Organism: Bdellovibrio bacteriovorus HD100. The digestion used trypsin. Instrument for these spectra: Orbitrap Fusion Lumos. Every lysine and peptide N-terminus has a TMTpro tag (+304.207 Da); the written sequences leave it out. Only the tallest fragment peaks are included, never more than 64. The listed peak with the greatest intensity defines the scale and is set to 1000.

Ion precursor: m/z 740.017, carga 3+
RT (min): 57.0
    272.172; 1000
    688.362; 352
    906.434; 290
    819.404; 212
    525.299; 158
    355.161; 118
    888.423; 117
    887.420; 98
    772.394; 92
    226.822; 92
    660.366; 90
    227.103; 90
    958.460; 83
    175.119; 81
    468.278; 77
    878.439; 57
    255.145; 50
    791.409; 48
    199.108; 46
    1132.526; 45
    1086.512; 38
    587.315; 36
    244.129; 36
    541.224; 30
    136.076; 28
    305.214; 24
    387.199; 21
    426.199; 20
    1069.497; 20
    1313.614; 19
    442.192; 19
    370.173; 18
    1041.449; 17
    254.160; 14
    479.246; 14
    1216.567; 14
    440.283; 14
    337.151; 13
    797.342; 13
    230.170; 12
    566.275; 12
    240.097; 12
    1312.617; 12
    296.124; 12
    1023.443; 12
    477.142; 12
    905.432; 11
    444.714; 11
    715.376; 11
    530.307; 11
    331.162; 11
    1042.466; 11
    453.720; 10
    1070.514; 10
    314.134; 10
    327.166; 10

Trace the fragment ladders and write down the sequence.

The precursor sits at m/z 740.017 with charge 3+, so the neutral mass is 2217.029 Da.

Take water plus a proton (19.018) as the start and read the y series from the C-terminus:
y1 175.119: +156.101 = R
y2 272.172: +97.053 = P
y3 387.199: +115.027 = D
y5 587.315: +200.116 = possibly L/I + S, or T + V (order not shown)
y6 715.376: +128.061 = Q
y7 772.394: +57.018 = G
y8 887.420: +115.026 = D
y9 958.460: +71.040 = A
y10 1086.512: +128.052 = Q
y12 1312.617: +226.105 = possibly E + P (order not shown)
What remains between the final y ion and the whole peptide (MH+)? 905.42 = a stretch of undetermined residues

b series from the N-terminal end, starting value H+ (1.007):
b1 468.278: +467.271 = Y with the terminal +304.21
b2 525.299: +57.021 = G
b3 688.362: +163.063 = Y
b4 819.404: +131.042 = M
b5 906.434: +87.030 = S
b7 1132.526: +226.092 = possibly E + P (order not shown)

Reading, N- to C-terminus: YGYMS[gap 226.092]QADGQ[gap 200.116]DPR (unresolved stretches are given as masses).

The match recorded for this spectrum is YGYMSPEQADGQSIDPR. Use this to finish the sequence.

Gap 226.092 -> PE (226.095)
Gap 200.116 -> SI (200.116)
Whole peptide: calculated 2217.033 Da, measured 2217.029.

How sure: 99%
Fragment annotation:
  272.172 y2
  688.362 b3
  906.434 b5
  819.404 b4
  525.299 b2
  355.161 internal PEQ
  888.423 b5-H2O
  887.420 y8
  772.394 y7
  660.366 a3
  227.103 internal PE
  958.460 y9
  175.119 y1
  468.278 b1
  878.439 a5
  255.145 y2-NH3
  791.409 a4
  199.108 internal PE-CO
  1132.526 b7
  1086.512 y10
  587.315 y5
  541.224 internal PEQAD
  136.076 imm. Y
  305.214 cleaved tag
  387.199 y3
  426.199 internal PEQA
  1069.497 y10-NH3
  1313.614 b9-H2O
  442.192 internal SPEQ
  370.173 y3-NH3
  254.160 y2-H2O
  440.283 a1
  337.151 internal PEQ-H2O
  1312.617 y12
  296.124 internal SPE-H2O
  715.376 y6
  314.134 internal SPE